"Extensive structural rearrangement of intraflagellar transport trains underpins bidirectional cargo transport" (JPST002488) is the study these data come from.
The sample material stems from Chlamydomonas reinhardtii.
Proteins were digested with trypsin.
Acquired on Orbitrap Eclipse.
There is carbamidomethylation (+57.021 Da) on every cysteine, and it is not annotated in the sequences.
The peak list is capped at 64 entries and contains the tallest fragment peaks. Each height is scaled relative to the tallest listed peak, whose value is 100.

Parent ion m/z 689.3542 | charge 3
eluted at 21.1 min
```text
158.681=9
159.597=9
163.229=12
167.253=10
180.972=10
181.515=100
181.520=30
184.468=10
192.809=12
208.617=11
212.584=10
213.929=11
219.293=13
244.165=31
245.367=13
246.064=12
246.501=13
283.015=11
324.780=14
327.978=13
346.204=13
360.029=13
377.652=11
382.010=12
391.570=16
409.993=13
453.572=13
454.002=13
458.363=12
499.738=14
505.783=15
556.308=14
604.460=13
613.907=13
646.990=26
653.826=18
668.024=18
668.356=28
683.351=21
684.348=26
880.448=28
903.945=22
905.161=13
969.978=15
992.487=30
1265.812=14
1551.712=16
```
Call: KPAAAM[+15.9949]HTMTHLATSGSLPK
ID confidence: 35%
Lower-ranked matches: KPAAAMHTM[+15.9949]THLATSGSLPK 25%; anything else 40%
Identified fragments (top candidate): 244.165 = y2, 668.356 = precursor-64^3+i, 683.351 = precursor-18^3, 653.826 = b12^2, 668.024 = precursor-64^3, 505.783 = y10^2, 556.308 = y11^2